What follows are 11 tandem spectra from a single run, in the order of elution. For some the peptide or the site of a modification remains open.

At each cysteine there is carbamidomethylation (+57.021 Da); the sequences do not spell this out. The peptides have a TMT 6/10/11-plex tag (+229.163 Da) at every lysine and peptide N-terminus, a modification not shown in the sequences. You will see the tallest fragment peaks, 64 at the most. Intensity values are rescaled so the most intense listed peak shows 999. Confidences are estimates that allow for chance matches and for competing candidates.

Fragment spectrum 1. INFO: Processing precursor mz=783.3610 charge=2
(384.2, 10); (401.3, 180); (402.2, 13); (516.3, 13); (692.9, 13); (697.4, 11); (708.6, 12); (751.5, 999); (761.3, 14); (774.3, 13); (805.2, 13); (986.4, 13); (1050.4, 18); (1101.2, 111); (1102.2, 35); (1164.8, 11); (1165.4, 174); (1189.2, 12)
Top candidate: M(ox)AALECEDPER
Confidence: very likely
Alternatives: none in contention
Bonds covered: 3 of 10 | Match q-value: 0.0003 | Measured neutral mass: 1564.707 Da | Stretches of unproven order: M1-E5, C6-E7, P9-R11
Fragment ions: y3 401.3, y3 isotope 402.2, b5 761.3, b7 1050.4, b8 1165.4

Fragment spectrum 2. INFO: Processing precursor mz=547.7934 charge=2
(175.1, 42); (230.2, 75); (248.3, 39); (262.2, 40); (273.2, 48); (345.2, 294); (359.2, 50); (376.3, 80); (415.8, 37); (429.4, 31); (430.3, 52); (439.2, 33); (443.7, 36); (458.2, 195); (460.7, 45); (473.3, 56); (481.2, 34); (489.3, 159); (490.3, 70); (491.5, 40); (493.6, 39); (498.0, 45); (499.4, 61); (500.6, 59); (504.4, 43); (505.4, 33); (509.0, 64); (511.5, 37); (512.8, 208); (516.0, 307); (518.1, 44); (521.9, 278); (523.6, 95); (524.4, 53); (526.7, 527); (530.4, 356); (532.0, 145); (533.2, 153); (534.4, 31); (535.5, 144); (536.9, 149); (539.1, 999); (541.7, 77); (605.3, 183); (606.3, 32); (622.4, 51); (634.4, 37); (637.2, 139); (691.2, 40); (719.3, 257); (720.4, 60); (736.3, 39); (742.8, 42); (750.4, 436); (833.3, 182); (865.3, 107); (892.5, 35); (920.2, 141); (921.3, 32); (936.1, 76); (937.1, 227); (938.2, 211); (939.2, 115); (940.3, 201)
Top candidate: DLFNNSR
Confidence: near certain
Alternatives: none in contention
Bonds covered: 6 of 6 | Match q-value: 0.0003 | Measured neutral mass: 1093.572 Da | Stretches of unproven order: none
Fragment ions: y1 175.1, y2 262.2, b1 345.2, y3-NH3 359.2, a2 430.3, b2 458.2, prec-H2O++ 539.1, b3 605.3, b3 isotope 606.3, y5 637.2, b4 719.3, b4 isotope 720.4, y6 750.4, b5 833.3, b6 920.2, b6 isotope 921.3

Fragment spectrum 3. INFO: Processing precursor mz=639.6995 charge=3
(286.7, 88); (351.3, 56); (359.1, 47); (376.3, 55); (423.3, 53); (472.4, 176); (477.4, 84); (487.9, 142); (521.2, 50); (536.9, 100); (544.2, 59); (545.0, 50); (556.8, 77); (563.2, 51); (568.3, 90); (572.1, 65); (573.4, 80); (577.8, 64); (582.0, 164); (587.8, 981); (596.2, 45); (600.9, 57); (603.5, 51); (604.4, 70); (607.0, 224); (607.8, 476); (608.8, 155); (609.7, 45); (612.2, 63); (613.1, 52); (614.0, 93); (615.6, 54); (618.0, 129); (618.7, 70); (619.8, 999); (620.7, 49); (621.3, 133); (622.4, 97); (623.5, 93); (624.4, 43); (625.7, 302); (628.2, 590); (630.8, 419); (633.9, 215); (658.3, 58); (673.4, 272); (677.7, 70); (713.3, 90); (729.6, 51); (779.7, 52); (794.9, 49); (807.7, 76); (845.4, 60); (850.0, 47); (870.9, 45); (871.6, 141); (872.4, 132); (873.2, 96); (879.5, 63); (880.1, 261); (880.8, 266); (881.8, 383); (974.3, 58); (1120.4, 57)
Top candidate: EKEELEEIRQR
Confidence: near certain
Alternatives: none in contention
Bonds covered: 6 of 10 | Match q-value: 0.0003 | Measured neutral mass: 1916.077 Da | Stretches of unproven order: K2-E3, L5-E6, I8-Q10
Fragment ions: y4++ 286.7, y5++ 351.3, b1 359.1, b3++ 423.3, y7++ 472.4, b4++ 487.9, y8++ 536.9, b10+++ 582.0, prec-H2O+++ 633.9, b7++ 673.4, b3 845.4

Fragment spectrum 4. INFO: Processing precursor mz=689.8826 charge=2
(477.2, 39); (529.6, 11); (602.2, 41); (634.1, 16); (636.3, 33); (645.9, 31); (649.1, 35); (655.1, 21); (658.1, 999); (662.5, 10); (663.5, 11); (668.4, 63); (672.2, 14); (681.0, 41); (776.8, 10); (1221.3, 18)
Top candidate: TM(ox)NEVITGIR
Confidence: toss-up
Alternatives: none in contention
Measured neutral mass: 1377.751 Da
Fragment ions: y6 658.1, prec-H2O++ 681.0

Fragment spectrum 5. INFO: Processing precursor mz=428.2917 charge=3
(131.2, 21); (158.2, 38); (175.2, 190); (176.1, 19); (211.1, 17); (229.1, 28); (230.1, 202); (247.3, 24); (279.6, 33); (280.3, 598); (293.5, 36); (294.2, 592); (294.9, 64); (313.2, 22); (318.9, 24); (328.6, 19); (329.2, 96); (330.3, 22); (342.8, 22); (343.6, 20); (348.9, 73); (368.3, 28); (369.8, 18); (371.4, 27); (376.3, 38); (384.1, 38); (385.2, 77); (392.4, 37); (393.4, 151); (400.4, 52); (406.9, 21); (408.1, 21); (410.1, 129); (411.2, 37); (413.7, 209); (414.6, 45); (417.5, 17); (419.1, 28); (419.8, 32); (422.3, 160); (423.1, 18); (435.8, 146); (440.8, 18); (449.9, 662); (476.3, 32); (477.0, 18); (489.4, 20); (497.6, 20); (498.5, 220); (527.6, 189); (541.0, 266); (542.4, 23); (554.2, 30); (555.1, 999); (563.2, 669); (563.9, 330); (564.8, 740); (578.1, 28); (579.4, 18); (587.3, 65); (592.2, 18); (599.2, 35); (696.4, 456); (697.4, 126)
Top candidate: KPTLPLR
Confidence: very likely
Alternatives: none in contention
Bonds covered: 4 of 6 | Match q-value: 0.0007 | Measured neutral mass: 1281.853 Da | Stretches of unproven order: P2-T3, P5-L6
Fragment ions: y1 175.2, b1++ 294.2, y6++ 348.9, y3 385.2, b3++ 393.4, prec-H2O+++ 422.3, b4++ 449.9, b5++ or y4 498.5, b6++ 555.1, b1 587.3, y6 696.4, y6 isotope 697.4

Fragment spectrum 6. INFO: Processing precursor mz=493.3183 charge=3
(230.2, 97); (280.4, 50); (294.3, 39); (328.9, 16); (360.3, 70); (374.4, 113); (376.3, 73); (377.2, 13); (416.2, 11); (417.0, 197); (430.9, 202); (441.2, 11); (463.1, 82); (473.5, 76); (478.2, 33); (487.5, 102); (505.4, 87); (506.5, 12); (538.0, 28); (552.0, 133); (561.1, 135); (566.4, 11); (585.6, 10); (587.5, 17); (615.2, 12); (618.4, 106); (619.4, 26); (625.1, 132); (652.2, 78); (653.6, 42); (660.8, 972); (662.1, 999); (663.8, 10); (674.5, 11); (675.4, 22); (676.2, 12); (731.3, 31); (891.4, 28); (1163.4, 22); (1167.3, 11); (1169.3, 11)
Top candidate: KSGRSAGK
Confidence: toss-up
Alternatives: KSGSRQK (long shot)
Another sequence also explains some of the peaks.
Measured neutral mass: 1476.933 Da
Fragment ions, assuming the first: b1++ 294.3, y5++ 374.4, y1 376.3, y1 isotope 377.2, b7++ 552.0, b3 731.3, y7 891.4

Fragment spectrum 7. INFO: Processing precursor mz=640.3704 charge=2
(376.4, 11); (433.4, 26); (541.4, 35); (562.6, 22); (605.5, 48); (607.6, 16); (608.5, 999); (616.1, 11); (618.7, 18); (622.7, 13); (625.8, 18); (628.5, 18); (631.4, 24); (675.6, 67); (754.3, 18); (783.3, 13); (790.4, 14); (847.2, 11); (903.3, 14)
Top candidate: M(ox)IDIEGK
Confidence: very likely
Alternatives: none in contention
Bonds covered: 3 of 6 | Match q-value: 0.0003 | Measured neutral mass: 1278.726 Da | Stretches of unproven order: M1-D3, G6-K7
Fragment ions: y2 433.4, y3 562.6, b3 605.5, prec-H2O++ 631.4, y4 675.6

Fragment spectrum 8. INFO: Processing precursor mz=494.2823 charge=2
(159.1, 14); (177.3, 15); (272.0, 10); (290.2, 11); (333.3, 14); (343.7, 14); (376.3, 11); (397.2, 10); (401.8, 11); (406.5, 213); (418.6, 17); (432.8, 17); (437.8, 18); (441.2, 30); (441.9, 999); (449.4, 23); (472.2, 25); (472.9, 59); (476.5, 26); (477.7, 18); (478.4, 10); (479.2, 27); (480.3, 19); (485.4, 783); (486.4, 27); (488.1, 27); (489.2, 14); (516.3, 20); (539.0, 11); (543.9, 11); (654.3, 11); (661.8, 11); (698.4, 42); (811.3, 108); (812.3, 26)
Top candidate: EIPEIAS
Confidence: very likely
Alternatives: none in contention
Bonds covered: 3 of 6 | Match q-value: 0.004 | Measured neutral mass: 986.550 Da | Stretches of unproven order: E1-I2, P3-E4, A6-S7
Fragment ions: b2 472.2, prec-H2O++ 485.4, b4 698.4, b5 811.3, b5 isotope 812.3

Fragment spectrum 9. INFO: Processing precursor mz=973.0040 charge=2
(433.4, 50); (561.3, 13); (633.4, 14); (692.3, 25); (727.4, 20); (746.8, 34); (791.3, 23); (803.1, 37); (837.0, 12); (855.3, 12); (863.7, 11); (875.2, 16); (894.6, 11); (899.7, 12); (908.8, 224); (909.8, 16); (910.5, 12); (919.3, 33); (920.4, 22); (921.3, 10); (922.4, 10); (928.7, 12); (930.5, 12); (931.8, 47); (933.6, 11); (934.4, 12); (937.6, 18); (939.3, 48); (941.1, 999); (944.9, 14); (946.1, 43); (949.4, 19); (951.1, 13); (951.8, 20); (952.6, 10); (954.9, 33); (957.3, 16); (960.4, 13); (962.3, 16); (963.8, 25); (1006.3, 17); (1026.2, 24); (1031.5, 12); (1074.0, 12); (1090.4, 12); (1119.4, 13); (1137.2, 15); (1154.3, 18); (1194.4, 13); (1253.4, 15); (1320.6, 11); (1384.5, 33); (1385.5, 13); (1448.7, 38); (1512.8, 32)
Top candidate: M(ox)AIMVQSPM(ox)FDGK
Confidence: very likely
Alternatives: none in contention
Bonds covered: 6 of 12 | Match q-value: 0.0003 | Measured neutral mass: 1943.993 Da | Stretches of unproven order: M1-I3, P8-D11, G12-K13
Fragment ions: y2 433.4, b4 692.3, b5 791.3, b6 919.3, b6 isotope 920.4, y6 939.3, prec-H2O++ 963.8, y7 1026.2, y10 1384.5, y10 isotope 1385.5

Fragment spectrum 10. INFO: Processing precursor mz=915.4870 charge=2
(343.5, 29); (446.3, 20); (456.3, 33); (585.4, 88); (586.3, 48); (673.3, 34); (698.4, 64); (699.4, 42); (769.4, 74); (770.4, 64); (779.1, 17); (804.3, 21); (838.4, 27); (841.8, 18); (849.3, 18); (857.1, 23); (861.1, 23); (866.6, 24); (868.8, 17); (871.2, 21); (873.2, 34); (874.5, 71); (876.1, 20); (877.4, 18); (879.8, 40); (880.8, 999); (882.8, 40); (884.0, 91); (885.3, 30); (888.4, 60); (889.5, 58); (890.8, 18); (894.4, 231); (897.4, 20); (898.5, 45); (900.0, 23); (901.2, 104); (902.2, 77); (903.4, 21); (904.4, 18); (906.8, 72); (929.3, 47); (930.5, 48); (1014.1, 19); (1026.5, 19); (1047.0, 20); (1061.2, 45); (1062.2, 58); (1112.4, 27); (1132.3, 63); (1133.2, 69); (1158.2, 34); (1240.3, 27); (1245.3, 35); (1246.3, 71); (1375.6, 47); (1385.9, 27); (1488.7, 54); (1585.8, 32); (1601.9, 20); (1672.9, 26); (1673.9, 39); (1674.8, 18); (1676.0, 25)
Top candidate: LLELACPGATEAEAR
Confidence: near certain
Alternatives: none in contention
Bonds covered: 6 of 14 | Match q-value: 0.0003 | Measured neutral mass: 1828.959 Da | Stretches of unproven order: L1-L2, G8-R15
Fragment ions: b2 456.3, b3 585.4, b4 698.4, b5 769.4, y8 804.3, y9-NH3 884.0, y9 901.2, b6 929.3, b7 1026.5, y10 1061.2, y11 1132.3, y12 1245.3

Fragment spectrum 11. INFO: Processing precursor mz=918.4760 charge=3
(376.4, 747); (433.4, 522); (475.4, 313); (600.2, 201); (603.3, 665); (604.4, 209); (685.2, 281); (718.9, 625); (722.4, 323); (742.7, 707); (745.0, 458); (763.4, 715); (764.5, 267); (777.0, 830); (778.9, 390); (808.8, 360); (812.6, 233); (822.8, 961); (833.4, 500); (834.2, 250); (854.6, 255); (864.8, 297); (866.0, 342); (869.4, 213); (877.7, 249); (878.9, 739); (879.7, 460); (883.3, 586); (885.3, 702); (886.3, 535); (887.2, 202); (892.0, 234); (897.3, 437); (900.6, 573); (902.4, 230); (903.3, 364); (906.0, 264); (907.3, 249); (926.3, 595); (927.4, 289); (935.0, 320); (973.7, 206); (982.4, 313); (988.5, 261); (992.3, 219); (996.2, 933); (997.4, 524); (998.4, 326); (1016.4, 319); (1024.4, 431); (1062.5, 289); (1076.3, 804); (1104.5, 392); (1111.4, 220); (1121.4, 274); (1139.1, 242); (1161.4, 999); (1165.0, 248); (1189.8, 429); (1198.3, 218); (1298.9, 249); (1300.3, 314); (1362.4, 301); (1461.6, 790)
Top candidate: IIEHYPSEGLDCLAYCGIGK
Confidence: near certain
Alternatives: none in contention
Bonds covered: 13 of 19 | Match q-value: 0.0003 | Measured neutral mass: 2752.406 Da | Stretches of unproven order: I1-H4, S7-E8, G9-D11
Fragment ions: y1 376.4, y2 433.4, b8++ 600.2, y4 603.3, y4 isotope 604.4, b4 722.4, b11++ 742.7, y5 763.4, y5 isotope 764.5, b12++ 822.8, b13++ 878.9, b5 885.3, y6 926.3, y6 isotope 927.4, y15++ 935.0, b6 982.4, b15++ 996.2, y16++ 1016.4, b16++ 1076.3, b17++ 1104.5, b18++ 1161.4, b19++ 1189.8, b8 1198.3

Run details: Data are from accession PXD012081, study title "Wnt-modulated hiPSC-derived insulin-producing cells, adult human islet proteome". The sample analysed here came from Homo sapiens. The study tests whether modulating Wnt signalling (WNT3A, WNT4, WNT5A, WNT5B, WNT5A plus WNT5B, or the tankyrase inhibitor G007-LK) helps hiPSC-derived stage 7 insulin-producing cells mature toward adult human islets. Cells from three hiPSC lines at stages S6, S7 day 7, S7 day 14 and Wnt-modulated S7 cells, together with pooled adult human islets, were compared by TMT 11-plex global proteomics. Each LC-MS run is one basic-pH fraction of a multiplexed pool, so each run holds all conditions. Recorded for this sample: run type: fraction series; material: hiPSC-derived pancreatic endocrine cells and adult pancreatic islets (mixed in TMT pool); extract: basic pH reversed-phase peptide fraction. Peptides were produced with trypsin as the protease. Measured on Orbitrap Fusion (CID). Fragment m/z values are accurate only to about 0.5.